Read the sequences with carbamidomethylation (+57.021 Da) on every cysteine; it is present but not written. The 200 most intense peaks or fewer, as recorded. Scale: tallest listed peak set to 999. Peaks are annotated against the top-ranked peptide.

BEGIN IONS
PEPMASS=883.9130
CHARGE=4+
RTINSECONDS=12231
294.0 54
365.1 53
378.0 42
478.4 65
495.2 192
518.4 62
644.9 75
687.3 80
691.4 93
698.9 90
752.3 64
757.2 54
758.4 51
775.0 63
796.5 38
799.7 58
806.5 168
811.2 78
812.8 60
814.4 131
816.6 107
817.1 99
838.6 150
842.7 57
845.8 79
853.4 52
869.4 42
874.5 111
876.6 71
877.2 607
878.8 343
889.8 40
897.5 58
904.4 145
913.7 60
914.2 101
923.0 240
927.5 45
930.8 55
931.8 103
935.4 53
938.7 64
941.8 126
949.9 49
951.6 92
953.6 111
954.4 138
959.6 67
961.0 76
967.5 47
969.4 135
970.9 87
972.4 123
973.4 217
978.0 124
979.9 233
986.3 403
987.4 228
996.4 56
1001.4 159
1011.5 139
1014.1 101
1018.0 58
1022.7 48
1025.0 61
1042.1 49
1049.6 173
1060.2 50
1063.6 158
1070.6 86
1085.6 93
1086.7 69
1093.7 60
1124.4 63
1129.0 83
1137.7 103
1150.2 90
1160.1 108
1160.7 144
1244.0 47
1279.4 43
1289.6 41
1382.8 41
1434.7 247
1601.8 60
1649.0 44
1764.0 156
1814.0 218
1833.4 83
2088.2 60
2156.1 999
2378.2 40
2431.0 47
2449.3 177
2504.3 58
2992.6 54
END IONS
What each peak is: 378.0 is y3; 691.4 is y6; 806.5 is y7; 904.4 is y15++; 986.3 is y16++; 2156.1 is y18; 1160.1 is y19++; 817.1 is y20+++; 1085.6 is b9; 2431.0 is y20-NH3; 953.6 is b8-NH3; 1434.7 is y12 or b12; 1086.7 is b9 13C
Peptide candidates:
1. SEFYSLRSDEYGQYMELFNHMVDSILACK (99%)
Formula: C156H230N38O50S3; Monoisotopic mass: 3531.5785 Da; Precursor error: +12.6 ppm; Intensity explained: 24%; Bond coverage: 8 of 28; Taxon: Desulfonema magnum; Precursor neutral mass: 3531.623 Da; Cleavage: one end was not made by the enzyme; Order taken from the database: S1-D9, G12-Q13, M15-V22, S24-L26, A27-K29

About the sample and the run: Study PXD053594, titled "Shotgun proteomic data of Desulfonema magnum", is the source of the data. The sample was obtained from Desulfonema magnum str. Montpellier. Experimental condition: material: cells; medium: butyrate; extract: whole-cell lysate, in-solution tryptic digest (shotgun). The protein sample was treated with trypsin for digestion. Recorded on Bruker Daltonics amaZon series. Expect fragment mass errors of up to 0.5 m/z.